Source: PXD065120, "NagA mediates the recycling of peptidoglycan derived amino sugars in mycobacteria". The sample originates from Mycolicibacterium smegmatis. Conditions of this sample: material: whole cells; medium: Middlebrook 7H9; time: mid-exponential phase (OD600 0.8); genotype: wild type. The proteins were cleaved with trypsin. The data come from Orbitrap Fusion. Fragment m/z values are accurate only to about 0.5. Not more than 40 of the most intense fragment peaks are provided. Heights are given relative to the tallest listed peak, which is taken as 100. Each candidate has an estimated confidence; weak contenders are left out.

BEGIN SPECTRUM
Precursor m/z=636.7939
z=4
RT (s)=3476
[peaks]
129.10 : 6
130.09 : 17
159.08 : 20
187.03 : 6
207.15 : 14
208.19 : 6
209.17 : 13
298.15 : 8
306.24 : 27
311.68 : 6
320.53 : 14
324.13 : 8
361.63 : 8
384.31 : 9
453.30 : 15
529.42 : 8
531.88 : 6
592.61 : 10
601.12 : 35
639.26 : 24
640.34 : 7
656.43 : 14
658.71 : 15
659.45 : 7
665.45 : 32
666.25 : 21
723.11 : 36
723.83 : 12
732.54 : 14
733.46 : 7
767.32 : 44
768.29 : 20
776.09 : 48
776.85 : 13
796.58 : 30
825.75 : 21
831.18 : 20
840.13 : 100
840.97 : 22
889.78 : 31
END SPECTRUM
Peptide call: AHDEWQVSFDEWAEREPERK
Probability: 0.99
Runners-up: none found
Formula: C112H158N32O37; Precursor mass error: -0.0 ppm; Explained intensity: 68%; Source protein: Transketolase (tkt, A0QWY0); Position in protein: 327-346; Species: Mycolicibacterium smegmatis
Matched peaks: 129.10 is y1-H2O, 130.09 is y1-NH3, 159.08 is imm(W), 209.17 is b2, 306.24 is b3-H2O, 320.53 is b5++, 324.13 is b3, 384.31 is b6++, 453.30 is b4, 529.42 is y4, 601.12 is y9++, 639.26 is b5, 656.43 is y10-H2O++, 665.45 is y10++, 723.11 is y11++, 767.32 is b6, 768.29 is b6 M+1, 796.58 is y12++ or y6-H2O, 831.18 is y13-H2O++, 840.13 is y13++, 889.78 is y14++